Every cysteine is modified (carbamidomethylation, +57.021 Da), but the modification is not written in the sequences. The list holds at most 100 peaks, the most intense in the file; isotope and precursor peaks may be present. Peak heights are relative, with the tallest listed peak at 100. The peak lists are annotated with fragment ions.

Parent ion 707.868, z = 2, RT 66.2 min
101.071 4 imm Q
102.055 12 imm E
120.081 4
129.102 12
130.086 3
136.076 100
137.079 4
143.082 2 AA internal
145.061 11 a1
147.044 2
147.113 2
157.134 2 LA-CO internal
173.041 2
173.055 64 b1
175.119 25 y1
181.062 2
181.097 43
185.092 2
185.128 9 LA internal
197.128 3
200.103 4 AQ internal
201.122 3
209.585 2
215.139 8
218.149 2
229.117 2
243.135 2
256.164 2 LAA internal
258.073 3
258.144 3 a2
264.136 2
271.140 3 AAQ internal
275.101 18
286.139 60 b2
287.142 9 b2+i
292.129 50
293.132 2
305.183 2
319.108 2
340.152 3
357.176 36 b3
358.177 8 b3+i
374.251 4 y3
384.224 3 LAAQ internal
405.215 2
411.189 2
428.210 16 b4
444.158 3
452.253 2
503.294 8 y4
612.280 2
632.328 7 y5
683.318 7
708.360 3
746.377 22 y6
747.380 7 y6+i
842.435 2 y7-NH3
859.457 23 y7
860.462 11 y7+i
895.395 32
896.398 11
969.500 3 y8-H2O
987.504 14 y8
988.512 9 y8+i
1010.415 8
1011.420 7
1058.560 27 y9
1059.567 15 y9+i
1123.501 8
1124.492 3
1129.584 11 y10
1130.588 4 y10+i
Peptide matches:
  [Carbamyl]-ELAAQLNEEAKR 99%
Modified residues: carbamylation on the N-terminus
Cleavages seen: 10 of 11
Organism: Homo sapiens

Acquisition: The sample was obtained from Homo sapiens. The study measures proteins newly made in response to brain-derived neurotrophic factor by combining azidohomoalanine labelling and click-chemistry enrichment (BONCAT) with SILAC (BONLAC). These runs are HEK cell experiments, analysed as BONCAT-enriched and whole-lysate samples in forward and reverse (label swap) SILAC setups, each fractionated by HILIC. The sample: material: cultured cells; fraction: HILIC fraction 13. The protease here was trypsin. The technique used to fragment the peptides was HCD.